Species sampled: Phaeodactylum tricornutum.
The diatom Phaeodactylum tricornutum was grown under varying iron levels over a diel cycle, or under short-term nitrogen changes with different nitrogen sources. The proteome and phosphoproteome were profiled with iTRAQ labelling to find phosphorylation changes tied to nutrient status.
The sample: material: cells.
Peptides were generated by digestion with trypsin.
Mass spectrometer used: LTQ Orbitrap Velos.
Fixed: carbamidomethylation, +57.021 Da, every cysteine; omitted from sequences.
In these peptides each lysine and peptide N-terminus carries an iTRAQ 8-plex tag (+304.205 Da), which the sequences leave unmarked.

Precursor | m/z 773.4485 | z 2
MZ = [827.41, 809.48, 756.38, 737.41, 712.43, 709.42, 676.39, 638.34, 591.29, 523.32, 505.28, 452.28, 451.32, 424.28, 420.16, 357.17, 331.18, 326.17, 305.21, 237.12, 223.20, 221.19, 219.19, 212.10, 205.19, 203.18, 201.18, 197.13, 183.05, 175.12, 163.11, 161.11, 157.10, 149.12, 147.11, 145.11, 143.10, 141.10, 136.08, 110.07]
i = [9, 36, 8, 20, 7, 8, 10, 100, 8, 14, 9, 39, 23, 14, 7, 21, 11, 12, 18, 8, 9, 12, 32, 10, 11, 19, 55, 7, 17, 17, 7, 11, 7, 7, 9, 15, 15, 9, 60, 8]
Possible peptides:
1. FADVPGGFK (99%)
Mods: only the fixed ones
Chemical formula: C59[13C]14H112N16[15N]2O18
Share of listed intensity explained: 40%
Cleavages seen: 6 of 8
From protein: Protein fucoxanthin chlorophyll a/c protein (PTTT1_LOCUS50574, A0A8J9X892)
Protein's organism: Phaeodactylum tricornutum
Assignments: 212.10 is PGG internal, 305.21 is cleaved tag, 424.28 is a1, 451.32 is y1, 452.28 is b1, 523.32 is b2, 638.34 is b3, 709.42 is a4, 712.43 is y4, 737.41 is b4, 809.48 is y5